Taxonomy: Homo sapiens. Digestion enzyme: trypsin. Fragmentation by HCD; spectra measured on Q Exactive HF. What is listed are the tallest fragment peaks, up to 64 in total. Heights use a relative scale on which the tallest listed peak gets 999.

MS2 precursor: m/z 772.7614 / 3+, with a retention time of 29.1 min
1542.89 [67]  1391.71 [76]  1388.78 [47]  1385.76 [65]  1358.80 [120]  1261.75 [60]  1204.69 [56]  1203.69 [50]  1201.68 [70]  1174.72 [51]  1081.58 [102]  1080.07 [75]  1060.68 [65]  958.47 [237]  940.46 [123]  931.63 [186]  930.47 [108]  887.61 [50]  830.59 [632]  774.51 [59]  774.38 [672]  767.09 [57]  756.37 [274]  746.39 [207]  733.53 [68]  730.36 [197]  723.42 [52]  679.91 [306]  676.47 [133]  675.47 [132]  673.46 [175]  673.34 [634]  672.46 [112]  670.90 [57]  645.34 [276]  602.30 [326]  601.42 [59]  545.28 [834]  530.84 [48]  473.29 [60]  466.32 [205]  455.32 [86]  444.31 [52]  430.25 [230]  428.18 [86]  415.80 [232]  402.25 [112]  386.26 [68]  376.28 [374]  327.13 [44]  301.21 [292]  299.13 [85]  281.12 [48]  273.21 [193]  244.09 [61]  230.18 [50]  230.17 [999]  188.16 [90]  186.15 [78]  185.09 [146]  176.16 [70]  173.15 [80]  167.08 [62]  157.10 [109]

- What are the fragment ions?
  y(1) 376.28, y(2) 733.53, y(3) 830.59, y(3)^2+ 415.80, y(4) 931.63, y(4)^2+ 466.32, y(5) 1060.68, y(5)^2+ 530.84, y(6) 1174.72, y(7) 1261.75, y(8) 1358.80, y(8)^2+ 679.91, y(9)^2+ 723.42, y(10) 1542.89, b(1) 301.21, b(2) 430.25, b(3) 545.28, b(4) 602.30, b(5) 673.34, b(6) 774.38, b(8) 958.47, y(8)-H2O^2+ 670.90, b(6)-H2O 756.37, b(8)-H2O 940.46, a(1) 273.21, a(2) 402.25, a(5) 645.34, a(6) 746.39, a(8) 930.47, precursor-NH3^3+ 767.09, int PS-CO 157.10, int PS-H2O 167.08, int PS 185.09, int NE 244.09, int PSN-H2O 281.12, int PSN 299.13, int PSNE 428.18, int PK[+229.1629] 455.32, tag ion 230.17

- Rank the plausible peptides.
  [+229.1629]-AEDGATPSPSNETPK[+229.1629]K[+229.1629] - 0.99

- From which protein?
  Myristoylated alanine-rich C-kinase substrate (MARCKS, P29966), residues 138 to 153.

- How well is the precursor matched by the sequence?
  Theoretical m/z = 772.7599, thus error = +2.0 ppm.